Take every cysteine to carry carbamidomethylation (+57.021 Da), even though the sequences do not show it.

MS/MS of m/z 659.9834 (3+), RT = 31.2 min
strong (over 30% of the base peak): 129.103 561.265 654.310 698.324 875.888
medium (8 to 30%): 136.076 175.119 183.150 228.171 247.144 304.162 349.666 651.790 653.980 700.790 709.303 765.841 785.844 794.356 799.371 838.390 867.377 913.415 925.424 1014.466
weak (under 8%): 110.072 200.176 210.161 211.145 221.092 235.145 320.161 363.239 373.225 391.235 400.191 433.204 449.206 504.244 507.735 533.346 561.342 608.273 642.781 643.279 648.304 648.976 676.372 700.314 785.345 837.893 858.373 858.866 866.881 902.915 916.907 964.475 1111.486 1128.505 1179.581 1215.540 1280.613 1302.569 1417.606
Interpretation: KVYGIDSSNTNTHGAEER
Reliability: 99%
Mods: none; Precursor mass error: +4.8 ppm
Interpreted peaks: [(110.07, "imm H"), (136.08, "imm Y"), (175.12, "y1+"), (200.18, "a2+"), (210.16, "b2-H2O+"), (211.15, "b2-NH3+"), (221.09, "internal-YG"), (228.17, "b2+"), (304.16, "y2+"), (320.16, "internal-VYG"), (349.67, "y6++"), (363.24, "a3+"), (373.23, "b3-H2O+"), (391.24, "b3+"), (400.19, "y7++"), (433.20, "y3+"), (449.21, "internal-YGID"), (504.24, "y4+"), (507.74, "y9++"), (533.35, "a5+"), (561.27, "y5+"), (561.34, "b5+"), (608.27, "y11++"), (642.78, "y12-H2O++"), (643.28, "y12-NH3++"), (651.79, "y12++"), (653.98, "precursor-H2O+++"), (654.31, "precursor-NH3+++"), (676.37, "b6+"), (698.32, "y6+"), (700.79, "y13-NH3++"), (709.30, "y13++"), (765.84, "y14++"), (785.35, "y15-H2O++"), (785.84, "y15-NH3++"), (794.36, "y15++"), (799.37, "y7+"), (837.89, "b16++"), (838.39, "b16++ isotope"), (866.88, "y16-H2O++"), (867.38, "y16-NH3++"), (875.89, "y16++"), (913.42, "y8+"), (916.91, "y17-NH3++"), (925.42, "y17++"), (964.48, "b9+"), (1014.47, "y9+"), (1111.49, "y10-NH3+"), (1128.51, "y10+"), (1215.54, "y11+"), (1280.61, "b12+"), (1302.57, "y12+"), (1417.61, "y13+")]

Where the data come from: The sample analysed here came from Homo sapiens. Peptide fragmentation: HCD.